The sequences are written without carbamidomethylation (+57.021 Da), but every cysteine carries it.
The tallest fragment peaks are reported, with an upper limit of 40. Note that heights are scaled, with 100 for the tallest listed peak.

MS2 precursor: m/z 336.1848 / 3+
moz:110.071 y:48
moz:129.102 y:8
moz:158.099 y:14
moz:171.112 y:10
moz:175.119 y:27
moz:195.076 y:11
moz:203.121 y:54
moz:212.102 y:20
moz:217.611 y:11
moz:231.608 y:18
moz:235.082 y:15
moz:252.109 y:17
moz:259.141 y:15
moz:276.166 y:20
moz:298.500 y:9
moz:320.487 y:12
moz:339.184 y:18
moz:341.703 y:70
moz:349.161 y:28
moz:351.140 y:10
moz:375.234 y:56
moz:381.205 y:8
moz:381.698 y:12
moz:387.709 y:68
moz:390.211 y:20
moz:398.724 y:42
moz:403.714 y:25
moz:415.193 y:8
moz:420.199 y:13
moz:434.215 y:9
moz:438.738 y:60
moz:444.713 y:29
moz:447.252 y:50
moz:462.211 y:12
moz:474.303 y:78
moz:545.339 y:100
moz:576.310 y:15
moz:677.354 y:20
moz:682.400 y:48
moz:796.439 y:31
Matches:
1) (+42.01)-APNHAVVTR, almost certain
PTMs: acetylation on the N-terminus
Chemical formula: C43H71N15O13
Calculated mass: 1005.5356 Da
Bonds covered: 8 of 8
Measured neutral mass: 1005.533 Da
Order not fixed by the main ion series: none
Annotated peaks: y1 at 175.119, y2 at 276.166, y3 at 375.234, y4 at 474.303, y5 at 545.339, y6 at 682.400, y6^2 at 341.703, y7 at 796.439, y7^2 at 398.724, y8^2 at 447.252, y8^3 at 298.500, b4 at 462.211, b4^2 at 231.608, y2-NH3 at 259.141, y7-NH3^2 at 390.211, y8-NH3^2 at 438.738, a4 at 434.215, AV internal at 171.112, PN internal at 212.102, NH internal at 252.109, PNH internal at 349.161, PNHA internal at 420.199, imm. H at 110.071

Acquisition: Species sampled: Homo sapiens. Digestion was done with trypsin. The fragmentation method was HCD.